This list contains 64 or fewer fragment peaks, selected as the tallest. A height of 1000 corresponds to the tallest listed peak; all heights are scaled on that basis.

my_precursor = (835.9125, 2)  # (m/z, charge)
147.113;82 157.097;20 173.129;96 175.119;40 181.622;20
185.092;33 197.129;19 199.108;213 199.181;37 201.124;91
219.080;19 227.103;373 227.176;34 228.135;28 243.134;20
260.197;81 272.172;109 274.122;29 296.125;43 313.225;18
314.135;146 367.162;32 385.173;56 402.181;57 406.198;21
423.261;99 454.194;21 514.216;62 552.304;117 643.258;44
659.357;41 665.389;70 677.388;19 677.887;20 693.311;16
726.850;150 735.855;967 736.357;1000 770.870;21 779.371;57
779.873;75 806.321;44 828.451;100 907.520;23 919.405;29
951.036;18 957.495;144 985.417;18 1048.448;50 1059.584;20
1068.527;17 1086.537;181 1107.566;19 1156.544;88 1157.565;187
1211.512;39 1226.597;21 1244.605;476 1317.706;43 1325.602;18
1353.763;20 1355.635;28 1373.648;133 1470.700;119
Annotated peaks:
- y1 +K, 147.113
- y2 +L, 260.197
- y3 +Y, 423.261
- y4 +E, 552.304
- y5 +I, 665.389
- y6 +Y, 828.451
- y7 +E, 957.495
- y8 +E, 1086.537
- y9 +A, 1157.565
- y10 +S, 1244.605
- y11 +E, 1373.648
- y12 +P, 1470.700
- y12^2, 735.855
- y13^2 +S, 779.371
- b2 +LS, 201.124
- y8-H2O, 1068.527
- y10-H2O, 1226.597
- y11-H2O, 1355.635
- y12-H2O^2, 726.850
- a2, 173.129
- SP-CO internal, 157.097
- SP internal, 185.092
- PE-CO internal, 199.108
- PE internal, 227.103
- IE internal, 243.134
- SPE-H2O internal, 296.125
- SPE internal, 314.135
- PESA internal, 385.173
- EYI internal, 406.198
- PESAE internal, 514.216
- PESAEE internal, 643.258
- y12^2+i, 736.357
- y13^2+i, 779.873
Proposed peptide: LSPESAEEYIEYLK
Est. probability: 99%
Runners-up: none in contention
Modified residues: none | Molecular formula: C76H115N15O27 | Theoretical neutral mass: 1669.8087 Da | Intensity explained: 84% | Measured neutral mass: 1669.810 Da

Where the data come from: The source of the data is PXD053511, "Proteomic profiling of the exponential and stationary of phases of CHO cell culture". Sample species: Cricetulus griseus. Experimental condition: strain: CHO-K1GS (non-antibody producing); material: cell pellet; medium: CD FortiCHO with 4 mM L-glutamine; treatment: cycloheximide before harvest; dose: 100 µg/ml for 5 min; time: 96 h (exponential phase). The digesting enzyme was trypsin. Instrument: Orbitrap Eclipse, HCD.